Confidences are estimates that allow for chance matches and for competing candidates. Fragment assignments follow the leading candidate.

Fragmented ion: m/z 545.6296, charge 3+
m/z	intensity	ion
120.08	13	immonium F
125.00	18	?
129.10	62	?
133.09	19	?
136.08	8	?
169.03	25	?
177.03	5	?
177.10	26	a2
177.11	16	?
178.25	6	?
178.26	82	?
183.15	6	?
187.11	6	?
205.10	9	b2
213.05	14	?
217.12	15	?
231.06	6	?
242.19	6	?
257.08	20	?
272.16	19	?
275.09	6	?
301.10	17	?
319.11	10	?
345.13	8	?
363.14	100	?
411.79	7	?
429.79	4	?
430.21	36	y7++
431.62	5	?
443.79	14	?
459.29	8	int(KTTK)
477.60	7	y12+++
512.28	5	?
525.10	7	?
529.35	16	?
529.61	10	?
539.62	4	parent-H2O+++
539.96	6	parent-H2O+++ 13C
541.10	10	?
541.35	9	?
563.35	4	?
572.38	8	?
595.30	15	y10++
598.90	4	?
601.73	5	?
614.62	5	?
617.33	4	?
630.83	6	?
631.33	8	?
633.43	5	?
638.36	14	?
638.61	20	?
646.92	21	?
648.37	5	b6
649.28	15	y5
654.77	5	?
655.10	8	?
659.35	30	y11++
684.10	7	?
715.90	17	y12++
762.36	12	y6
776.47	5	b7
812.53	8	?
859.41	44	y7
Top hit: GFIKTTKPLDREET, 99%
Mass error: -0.3 ppm | Matched intensity: 27% | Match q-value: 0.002 | Source protein: Cadherin-11 (CDH11, P55287)

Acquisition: Sample organism: Homo sapiens. Sample details: material: brain tumor tissue; clinical group: medulloblastoma; extract: HLA class II immunoprecipitation (Tü39 and L243). Proteolytic digestion was not part of the sample preparation. Spectra were acquired by HCD fragmentation; the instrument was Orbitrap Fusion Lumos.